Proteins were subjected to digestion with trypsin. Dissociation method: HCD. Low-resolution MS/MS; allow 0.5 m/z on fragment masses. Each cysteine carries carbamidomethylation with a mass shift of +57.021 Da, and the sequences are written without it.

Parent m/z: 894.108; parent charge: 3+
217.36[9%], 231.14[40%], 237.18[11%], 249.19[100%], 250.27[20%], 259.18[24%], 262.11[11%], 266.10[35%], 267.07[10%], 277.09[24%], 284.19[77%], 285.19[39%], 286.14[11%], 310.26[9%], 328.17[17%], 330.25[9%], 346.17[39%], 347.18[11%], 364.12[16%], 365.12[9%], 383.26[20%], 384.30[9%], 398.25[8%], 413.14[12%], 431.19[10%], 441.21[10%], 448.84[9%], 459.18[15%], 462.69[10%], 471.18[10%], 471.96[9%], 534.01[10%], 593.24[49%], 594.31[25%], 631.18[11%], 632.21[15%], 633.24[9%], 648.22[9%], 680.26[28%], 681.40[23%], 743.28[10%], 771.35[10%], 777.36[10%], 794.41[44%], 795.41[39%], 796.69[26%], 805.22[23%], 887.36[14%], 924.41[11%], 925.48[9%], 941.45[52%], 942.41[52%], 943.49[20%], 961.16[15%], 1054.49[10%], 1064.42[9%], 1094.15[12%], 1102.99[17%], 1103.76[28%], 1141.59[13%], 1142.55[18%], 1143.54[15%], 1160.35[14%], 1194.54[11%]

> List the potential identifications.
EFSLGNIFHDSYESIFNSPLVHK 0.99

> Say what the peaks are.
| m/z | ion |
|---|---|
| 249.19 | a2 |
| 266.10 | y2-18 |
| 277.09 | b2 |
| 284.19 | y2 |
| 346.17 | b3-18 |
| 364.12 | b3 |
| 383.26 | y3 |
| 459.18 | b4-18 |
| 593.24 | y5 |
| 594.31 | y5 M+1 |
| 631.18 | b6-17 |
| 648.22 | b6 |
| 680.26 | y6 |
| 743.28 | b7-18 |
| 777.36 | y7-17 |
| 794.41 | y7 |
| 887.36 | y15^2+ |
| 924.41 | y8-17 |
| 941.45 | y8 |
| 1054.49 | y9 |
| 1102.99 | y19^2+ |
| 1141.59 | y10 |
| 1142.55 | b10-18 |
| 1143.54 | b10-18 M+1 |
| 1160.35 | b10 |

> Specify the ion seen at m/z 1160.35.
At m/z 1160.35: b10, corresponding to the first 10 residues (EFSLGNIFHD), charge 1+.

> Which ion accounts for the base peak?
m/z 249.19 is labelled a2, which refers to the first 2 residues (EF), charge 1+, minus CO.

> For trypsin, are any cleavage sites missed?
None were missed.